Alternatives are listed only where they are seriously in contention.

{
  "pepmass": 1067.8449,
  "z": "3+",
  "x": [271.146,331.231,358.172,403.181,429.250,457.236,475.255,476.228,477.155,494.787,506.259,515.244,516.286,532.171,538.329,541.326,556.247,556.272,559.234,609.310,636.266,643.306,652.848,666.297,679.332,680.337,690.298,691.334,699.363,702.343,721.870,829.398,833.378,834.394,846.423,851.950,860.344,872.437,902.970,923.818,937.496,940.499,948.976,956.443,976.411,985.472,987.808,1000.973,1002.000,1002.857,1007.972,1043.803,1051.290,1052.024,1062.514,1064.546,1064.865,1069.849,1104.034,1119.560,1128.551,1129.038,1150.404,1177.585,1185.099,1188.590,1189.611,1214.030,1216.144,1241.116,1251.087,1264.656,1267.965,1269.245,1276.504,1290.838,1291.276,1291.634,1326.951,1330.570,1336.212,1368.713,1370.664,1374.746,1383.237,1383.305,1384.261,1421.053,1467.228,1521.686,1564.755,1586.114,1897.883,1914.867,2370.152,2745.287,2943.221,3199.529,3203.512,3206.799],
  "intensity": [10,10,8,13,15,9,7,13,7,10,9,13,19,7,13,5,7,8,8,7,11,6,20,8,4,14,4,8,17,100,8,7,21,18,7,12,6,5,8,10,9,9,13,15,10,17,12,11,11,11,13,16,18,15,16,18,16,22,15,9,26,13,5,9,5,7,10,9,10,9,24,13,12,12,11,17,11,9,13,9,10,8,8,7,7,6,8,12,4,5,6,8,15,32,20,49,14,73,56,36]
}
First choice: SGVNVGSSYQIYKDC(cam)QQVLELMPENQSK
Certainty: 0.90
Mods: carbamidomethylation on C15
Formula: C136H217N37O48S2
Theoretical neutral mass: 3200.5118 Da
Intensity explained: 20%
Bond coverage: 7 of 27
From protein: Tetratricopeptide repeat domain 39D (Ttc39d, Q0VF76)
Taxon: Mus musculus
Order not fixed by the main ion series: S1-N4, G6-Q17, L19-E20, P23-K28
Annotation: 358.172 -> b4 | 457.236 -> b5 | 699.363 -> y12-H2O++ | 702.343 -> y6 | 833.378 -> y7 | 1128.551 -> b20++ | 1188.590 -> y10 | 1914.867 -> b17 | 2745.287 -> y23

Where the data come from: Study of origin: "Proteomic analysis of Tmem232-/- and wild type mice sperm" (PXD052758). The biological source of the sample is Mus musculus. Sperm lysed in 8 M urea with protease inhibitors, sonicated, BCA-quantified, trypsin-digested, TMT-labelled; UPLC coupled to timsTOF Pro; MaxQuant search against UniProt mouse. Conditions of this sample: material: sperm from caudal epididymis; time: 8 weeks old; multiplexed genotypes: Tmem232 knockout and wild type. The proteins were cleaved with trypsin. Instrument of acquisition: timsTOF Pro. Where isotope peaks gave a fragment's charge, it was converted to its singly charged m/z.